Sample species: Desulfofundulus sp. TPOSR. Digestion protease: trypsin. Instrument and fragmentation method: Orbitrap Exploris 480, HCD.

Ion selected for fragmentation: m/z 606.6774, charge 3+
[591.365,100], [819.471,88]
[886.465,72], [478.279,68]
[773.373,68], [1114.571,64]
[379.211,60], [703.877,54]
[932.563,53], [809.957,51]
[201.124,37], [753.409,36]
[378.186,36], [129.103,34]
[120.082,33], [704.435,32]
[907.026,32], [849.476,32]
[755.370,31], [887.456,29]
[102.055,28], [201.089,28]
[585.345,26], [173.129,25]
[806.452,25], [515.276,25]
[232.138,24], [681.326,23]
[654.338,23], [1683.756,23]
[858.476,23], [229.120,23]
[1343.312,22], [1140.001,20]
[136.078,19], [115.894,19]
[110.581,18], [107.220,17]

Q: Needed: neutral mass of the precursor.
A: The expression (m/z − 1.00728) × 3 evaluates to 1817.010 Da.

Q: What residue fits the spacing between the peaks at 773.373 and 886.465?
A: That is a gap of 113.092, so it matches leucine or isoleucine (L/I) (residue mass 113.084).

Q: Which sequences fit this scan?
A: NRLMGNSLLDIIVFGR (prob. 99%)

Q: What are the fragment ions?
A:
120.082  immonium F
136.078  b2++
173.129  internal-SL-CO
201.124  internal-SL
229.120  internal-LD
232.138  y2
378.186  b7-H2O++
379.211  y3
478.279  y4
515.276  b4
591.365  y5
704.435  y6
755.370  b7-H2O
773.373  b7
819.471  y7
886.465  b8
932.563  y8
1114.571  b10